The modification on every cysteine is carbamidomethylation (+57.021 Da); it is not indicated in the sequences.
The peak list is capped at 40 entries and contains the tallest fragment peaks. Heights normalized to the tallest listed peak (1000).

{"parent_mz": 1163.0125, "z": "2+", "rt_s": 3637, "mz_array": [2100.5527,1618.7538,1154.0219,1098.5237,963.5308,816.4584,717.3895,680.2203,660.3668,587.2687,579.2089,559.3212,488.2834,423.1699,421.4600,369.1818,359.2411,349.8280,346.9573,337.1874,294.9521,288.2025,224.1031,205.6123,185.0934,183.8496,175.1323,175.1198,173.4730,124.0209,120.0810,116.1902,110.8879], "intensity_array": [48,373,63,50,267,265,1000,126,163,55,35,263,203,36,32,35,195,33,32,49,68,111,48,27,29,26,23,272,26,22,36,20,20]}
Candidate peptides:
* (ac)-GPSICCADELGCFVGTAEALR (confidence 0.90)
Mods: acetylation on the N-terminus
Error: -5.6 ppm
Bond coverage: 9 of 20
Organism: Homo sapiens
Precursor neutral mass: 2324.010 Da
Residues whose order the peaks leave open: G1-C12
Peak identities: 120.0810 = imm. F, 175.1198 = y1, 185.0934 = internal-PS, 288.2025 = y2, 359.2411 = y3, 488.2834 = y4, 559.3212 = y5, 660.3668 = y6, 717.3895 = y7, 816.4584 = y8, 963.5308 = y9, 1154.0219 = parent-18^2

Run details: Species of origin: Homo sapiens. The fragmentation method was HCD.